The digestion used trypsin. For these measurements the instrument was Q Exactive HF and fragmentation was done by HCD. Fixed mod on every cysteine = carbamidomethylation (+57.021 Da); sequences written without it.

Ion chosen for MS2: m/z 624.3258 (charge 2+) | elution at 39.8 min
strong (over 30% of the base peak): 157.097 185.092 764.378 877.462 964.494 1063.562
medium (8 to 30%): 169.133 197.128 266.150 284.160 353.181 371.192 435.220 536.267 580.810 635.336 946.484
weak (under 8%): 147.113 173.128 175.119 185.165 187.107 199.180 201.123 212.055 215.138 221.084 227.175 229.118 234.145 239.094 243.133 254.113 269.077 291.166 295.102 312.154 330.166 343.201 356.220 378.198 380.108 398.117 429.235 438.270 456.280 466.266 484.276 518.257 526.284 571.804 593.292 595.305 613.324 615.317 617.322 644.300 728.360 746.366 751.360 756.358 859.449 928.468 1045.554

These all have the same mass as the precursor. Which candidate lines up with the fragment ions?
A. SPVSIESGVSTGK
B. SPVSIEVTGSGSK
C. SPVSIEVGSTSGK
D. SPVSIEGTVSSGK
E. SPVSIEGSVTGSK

SPVSIEVTGSGSK, labeled B. Matched b and y ions per candidate: 12 for A, 17 for B, 14 for C, 14 for D and 14 for E.

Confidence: 99%
Explained peaks: 147.11 is y1 +K, 234.15 is y2 +S, 291.17 is y3 +G, 378.20 is y4 +S, 435.22 is y5 +G, 536.27 is y6 +T, 635.34 is y7 +V, 764.38 is y8 +E, 877.46 is y9 +I, 964.49 is y10 +S, 1063.56 is y11 +V, 580.81 is y12^2+ +P, 185.09 is b2 +SP, 284.16 is b3 +V, 371.19 is b4 +S, 484.28 is b5 +I, 613.32 is b6 +E, 518.26 is y6-H2O, 617.32 is y7-H2O, 746.37 is y8-H2O, 859.45 is y9-H2O, 946.48 is y10-H2O, 1045.55 is y11-H2O, 571.80 is y12-H2O^2+, 266.15 is b3-H2O, 353.18 is b4-H2O, 466.27 is b5-H2O, 595.31 is b6-H2O, 157.10 is a2, 456.28 is a5, 615.32 is p-H2O^2+, 169.13 is internal-PV-CO, 173.13 is internal-SI-CO, 187.11 is internal-VS, 197.13 is internal-PV, 201.12 is internal-SI, 215.14 is internal-IE-CO, 229.12 is internal-EV, 243.13 is internal-IE, 312.15 is internal-SIE-H2O, 330.17 is internal-SIE, 429.24 is internal-VSIE, 526.28 is internal-PVSIE